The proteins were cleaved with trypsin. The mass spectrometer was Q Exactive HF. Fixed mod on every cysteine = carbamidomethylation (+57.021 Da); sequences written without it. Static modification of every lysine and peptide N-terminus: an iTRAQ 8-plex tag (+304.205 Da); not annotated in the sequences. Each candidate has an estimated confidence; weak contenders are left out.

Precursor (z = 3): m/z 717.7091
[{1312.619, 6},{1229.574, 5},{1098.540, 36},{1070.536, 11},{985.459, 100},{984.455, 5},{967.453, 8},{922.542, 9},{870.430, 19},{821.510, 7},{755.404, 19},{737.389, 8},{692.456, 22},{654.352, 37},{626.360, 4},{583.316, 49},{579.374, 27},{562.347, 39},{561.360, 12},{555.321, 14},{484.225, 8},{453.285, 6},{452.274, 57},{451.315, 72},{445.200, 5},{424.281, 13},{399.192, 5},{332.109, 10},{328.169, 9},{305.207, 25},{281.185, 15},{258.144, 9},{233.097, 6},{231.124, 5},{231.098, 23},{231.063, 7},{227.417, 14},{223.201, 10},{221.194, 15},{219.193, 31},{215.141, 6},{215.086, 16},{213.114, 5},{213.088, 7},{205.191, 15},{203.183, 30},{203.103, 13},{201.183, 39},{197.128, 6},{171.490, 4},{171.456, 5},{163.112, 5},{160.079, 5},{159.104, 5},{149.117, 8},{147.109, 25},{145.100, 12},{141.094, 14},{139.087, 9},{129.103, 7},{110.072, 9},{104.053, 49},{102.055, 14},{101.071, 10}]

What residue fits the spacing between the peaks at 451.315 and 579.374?
Gap: 128.059 | Match: glutamine (Q) | Residue mass: 128.059

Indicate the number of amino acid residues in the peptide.
13 residues in total.

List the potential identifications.
FMATN(deam)DLMTELQK
How sure: very strong

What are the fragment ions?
{"Q immonium": 101.07, "E immonium": 102.06, "M immonium": 104.05, "int TE-CO": 203.10, "int TE": 231.10, "int TN(deam)D": 332.11, "a1+": 424.28, "y1+": 451.32, "b1+": 452.27, "a2+": 555.32, "y2-H2O+": 561.36, "y2-NH3+": 562.35, "y2+": 579.37, "b2+": 583.32, "a3+": 626.36, "b3+": 654.35, "y3+": 692.46, "b4-H2O+": 737.39, "b4+": 755.40, "y4+": 821.51, "b5+": 870.43, "y5+": 922.54, "b6-H2O+": 967.45, "b6+": 985.46, "a7+": 1070.54, "b7+": 1098.54, "b8+": 1229.57, "b9-H2O+": 1312.62}